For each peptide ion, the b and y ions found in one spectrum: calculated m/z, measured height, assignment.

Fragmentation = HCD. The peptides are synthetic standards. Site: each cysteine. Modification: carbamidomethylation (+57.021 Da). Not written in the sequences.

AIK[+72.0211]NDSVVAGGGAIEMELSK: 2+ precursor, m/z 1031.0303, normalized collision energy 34
```text
147.113,711 "y1"
185.128,307 "b2"
234.145,470 "y2"
347.229,409 "y3"
385.245,981 "b3"
476.271,422 "y4"
607.312,519 "y5"
736.355,550 "y6"
1091.540,932 "y11"
1162.577,796 "y12"
1261.646,999 "y13"
1360.714,364 "y14"
```

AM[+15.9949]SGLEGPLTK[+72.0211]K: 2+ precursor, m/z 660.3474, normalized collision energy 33
```text
147.113,290 "y1"
219.080,473 "b2"
306.112,116 "b3"
347.229,363 "y2"
363.133,94 "b4"
448.277,363 "y3"
476.217,55 "b5"
551.311,35 "y10^2"
658.413,260 "y5"
715.435,793 "y6"
844.477,565 "y7"
957.562,191 "y8"
1014.583,286 "y9"
1101.615,999 "y10"
```

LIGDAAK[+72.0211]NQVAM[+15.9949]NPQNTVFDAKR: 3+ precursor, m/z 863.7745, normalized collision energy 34
```text
175.119,999 "y1"
227.175,727 "b2"
284.197,100 "b3"
374.251,440 "y3"
399.224,223 "b4"
470.261,178 "b5"
489.278,242 "y4"
492.261,318 "b9^2"
541.298,274 "b6"
541.796,315 "b10^2"
577.314,171 "b11^2"
636.346,981 "y5"
735.415,394 "y6"
741.414,373 "b7"
756.380,75 "b14^2"
836.462,452 "y7"
855.457,218 "b8"
950.505,632 "y8"
977.489,300 "b18^2"
983.516,653 "b9"
1082.584,366 "b10"
1153.621,354 "b11"
```

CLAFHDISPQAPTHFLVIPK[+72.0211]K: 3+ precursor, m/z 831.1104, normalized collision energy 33
```text
147.113,98 "y1"
347.229,189 "y2"
444.282,999 "y3"
527.326,58 "y8^2"
557.366,97 "y4"
626.377,50 "y10^2"
656.434,41 "y5"
769.518,45 "y6"
774.451,47 "y13^2"
916.587,67 "y7"
932.022,45 "y16^2"
1000.552,33 "y17^2"
1053.646,29 "y8"
1251.746,92 "y10"
```

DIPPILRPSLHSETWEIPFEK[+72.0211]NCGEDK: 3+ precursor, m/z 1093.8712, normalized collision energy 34
```text
147.113,907 "y1"
229.118,999 "b2"
262.140,677 "y2"
448.204,653 "y4"
993.028,379 "b17^2"
```

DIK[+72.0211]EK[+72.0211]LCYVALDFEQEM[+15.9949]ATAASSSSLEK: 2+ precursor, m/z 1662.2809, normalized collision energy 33
```text
147.113,58 "y1"
229.118,113 "b2"
276.155,125 "y2"
389.239,154 "y3"
429.234,999 "b3"
476.271,247 "y4"
558.277,659 "b4"
563.304,295 "y5"
650.336,409 "y6"
737.368,887 "y7"
758.393,914 "b5"
808.405,791 "y8"
871.477,504 "b6"
879.442,738 "y9"
980.490,454 "y10"
1051.527,305 "y11"
1198.562,211 "y12"
1223.064,258 "b19^2"
1227.046,211 "y22^2"
1327.605,118 "y13"
1455.663,132 "y14"
1468.165,38 "b25^2"
1584.706,94 "y15"
1731.774,135 "y16"
1846.801,136 "y17"
1959.885,50 "y18"
```

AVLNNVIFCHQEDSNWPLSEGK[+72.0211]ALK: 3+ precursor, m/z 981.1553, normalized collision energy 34
```text
147.113,433 "y1"
171.113,352 "b2"
260.197,109 "y2"
284.197,99 "b3"
331.234,104 "y3"
588.372,342 "y5"
804.446,420 "y7"
917.530,140 "y8"
1014.583,999 "y9"
```

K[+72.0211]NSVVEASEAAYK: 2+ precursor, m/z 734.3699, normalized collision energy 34
```text
147.113,108 "y1"
310.176,258 "y2"
315.166,876 "b2"
381.213,221 "y3"
402.198,615 "b3"
452.250,302 "y4"
484.240,30 "y9^2"
501.267,98 "b4"
581.293,104 "y5"
600.335,26 "b5"
668.325,262 "y6"
729.378,13 "b6"
739.362,394 "y7"
868.405,597 "y8"
967.473,999 "y9"
1066.542,284 "y10"
1153.573,558 "y11"
1267.616,196 "y12"
```

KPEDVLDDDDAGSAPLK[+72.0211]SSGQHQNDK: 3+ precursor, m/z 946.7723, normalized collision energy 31
```text
147.113,137 "y1"
226.155,164 "b2"
262.140,60 "y2"
321.154,116 "y5^2"
355.198,68 "b3"
376.183,166 "y3"
399.206,82 "b7^2"
456.719,39 "b8^2"
457.210,183 "y8^2"
470.225,160 "b4"
500.726,84 "y9^2"
504.241,127 "y4"
569.293,181 "b5"
571.746,53 "b10^2"
600.784,95 "y10^2"
607.265,213 "b11^2"
635.775,172 "b12^2"
641.300,480 "y5"
657.326,222 "y11^2"
679.291,75 "b13^2"
705.852,999 "y12^2"
714.810,60 "b14^2"
763.336,159 "b15^2"
769.359,140 "y6"
784.887,8 "y14^2"
797.404,287 "b7"
813.398,57 "y15^2"
826.380,185 "y7"
912.431,110 "b8"
913.412,261 "y8"
919.936,70 "b17^2"
963.452,71 "b18^2"
1000.444,570 "y9"
1021.456,42 "y19^2"
1078.970,54 "y20^2"
1142.485,225 "b10"
1200.560,245 "y10"
1213.522,13 "b11"
1242.560,87 "y23^2"
1270.543,58 "b12"
1307.081,39 "y24^2"
1313.644,71 "y11"
1346.602,148 "b25^2"
1357.575,170 "b13"
1410.697,479 "y12"
1428.613,169 "b14"
1481.734,53 "y13"
1525.665,22 "b15"
1568.766,18 "y14"
1638.749,25 "b16"
1926.879,20 "y18"
```